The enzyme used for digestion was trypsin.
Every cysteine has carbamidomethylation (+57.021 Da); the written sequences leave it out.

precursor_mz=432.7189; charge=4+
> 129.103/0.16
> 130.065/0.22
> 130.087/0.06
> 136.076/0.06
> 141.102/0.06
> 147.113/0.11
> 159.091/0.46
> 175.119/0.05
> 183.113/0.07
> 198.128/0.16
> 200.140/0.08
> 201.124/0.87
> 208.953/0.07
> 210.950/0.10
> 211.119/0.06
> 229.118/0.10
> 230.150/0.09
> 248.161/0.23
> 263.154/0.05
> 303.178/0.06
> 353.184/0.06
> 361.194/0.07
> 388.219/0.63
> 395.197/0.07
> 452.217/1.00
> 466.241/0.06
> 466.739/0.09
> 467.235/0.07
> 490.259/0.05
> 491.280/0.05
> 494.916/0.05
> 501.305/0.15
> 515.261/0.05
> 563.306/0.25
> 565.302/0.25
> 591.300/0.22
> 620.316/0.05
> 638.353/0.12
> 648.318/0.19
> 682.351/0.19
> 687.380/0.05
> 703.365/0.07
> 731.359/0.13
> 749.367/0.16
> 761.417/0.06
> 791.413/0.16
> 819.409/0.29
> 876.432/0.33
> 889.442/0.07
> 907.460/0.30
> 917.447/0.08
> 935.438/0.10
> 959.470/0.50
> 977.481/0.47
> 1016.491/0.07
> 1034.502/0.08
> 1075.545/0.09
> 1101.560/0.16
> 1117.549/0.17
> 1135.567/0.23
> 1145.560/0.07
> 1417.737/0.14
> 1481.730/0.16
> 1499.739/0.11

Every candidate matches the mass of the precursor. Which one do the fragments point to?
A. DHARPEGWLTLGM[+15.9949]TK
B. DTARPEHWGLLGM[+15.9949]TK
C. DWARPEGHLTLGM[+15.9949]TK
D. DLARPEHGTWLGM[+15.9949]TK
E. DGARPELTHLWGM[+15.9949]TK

Answer: D (DLARPEHGTWLGM[+15.9949]TK).

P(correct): 0.99
Marked peaks: 129.103 is y1-H2O, 130.087 is y1-NH3, 147.113 is y1, 159.091 is imm W, 201.124 is a2, 229.118 is b2, 230.150 is y2-H2O, 248.161 is y2, 388.219 is y4-CH4SO, 395.197 is y3, 452.217 is y4, 501.305 is y5-CH4SO, 565.302 is y5, 682.351 is b6, 687.380 is y6-CH4SO, 791.413 is a7, 819.409 is b7, 876.432 is b8, 959.470 is b9-H2O, 977.481 is b9, 1481.730 is y13-H2O, 1499.739 is y13